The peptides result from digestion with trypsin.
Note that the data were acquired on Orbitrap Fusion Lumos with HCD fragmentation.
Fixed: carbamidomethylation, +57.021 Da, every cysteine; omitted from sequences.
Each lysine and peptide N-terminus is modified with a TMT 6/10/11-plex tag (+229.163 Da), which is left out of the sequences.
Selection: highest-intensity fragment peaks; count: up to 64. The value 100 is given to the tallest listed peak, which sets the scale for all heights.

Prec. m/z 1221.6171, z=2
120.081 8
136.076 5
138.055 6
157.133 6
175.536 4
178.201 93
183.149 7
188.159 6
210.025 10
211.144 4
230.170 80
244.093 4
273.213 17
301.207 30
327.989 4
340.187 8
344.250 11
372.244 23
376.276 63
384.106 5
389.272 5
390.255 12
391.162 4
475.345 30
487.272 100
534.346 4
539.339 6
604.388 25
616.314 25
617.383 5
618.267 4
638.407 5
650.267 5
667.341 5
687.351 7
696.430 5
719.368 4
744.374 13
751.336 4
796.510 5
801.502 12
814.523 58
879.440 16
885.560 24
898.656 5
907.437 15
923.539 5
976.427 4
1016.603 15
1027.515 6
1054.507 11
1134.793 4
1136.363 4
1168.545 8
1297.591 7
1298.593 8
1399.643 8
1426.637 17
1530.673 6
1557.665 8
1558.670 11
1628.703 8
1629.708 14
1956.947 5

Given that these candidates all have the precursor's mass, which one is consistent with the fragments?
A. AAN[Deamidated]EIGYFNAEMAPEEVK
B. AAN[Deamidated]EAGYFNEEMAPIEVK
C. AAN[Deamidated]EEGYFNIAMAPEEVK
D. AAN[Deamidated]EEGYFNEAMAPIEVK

B, AAN[Deamidated]EAGYFNEEMAPIEVK. b and y ions that find a matching peak: 7 for A, 19 for B, 7 for C and 13 for D.

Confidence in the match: 0.99
Fragment ions: 376.276 (y1+), 475.345 (y2+), 604.388 (y3+), 814.523 (y5+), 885.560 (y6+), 1016.603 (y7+), 301.207 (b1+), 372.244 (b2+), 487.272 (b3+), 616.314 (b4+), 687.351 (b5+), 744.374 (b6+), 907.437 (b7+), 1054.507 (b8+), 1168.545 (b9+), 1297.591 (b10+), 1426.637 (b11+), 1557.665 (b12+), 1628.703 (b13+), 796.510 (y5-H2O+), 273.213 (a1+), 344.250 (a2+), 879.440 (a7+), 183.149 (internal-PI-CO), 211.144 (internal-PI), 244.093 (internal-NE), 340.187 (internal-PIE), 391.162 (internal-FNE), 120.081 (F immonium), 136.076 (Y immonium), 230.170 (intact tag), 1298.593 (b10+ M+1), 1558.670 (b12+ M+1), 1629.708 (b13+ M+1)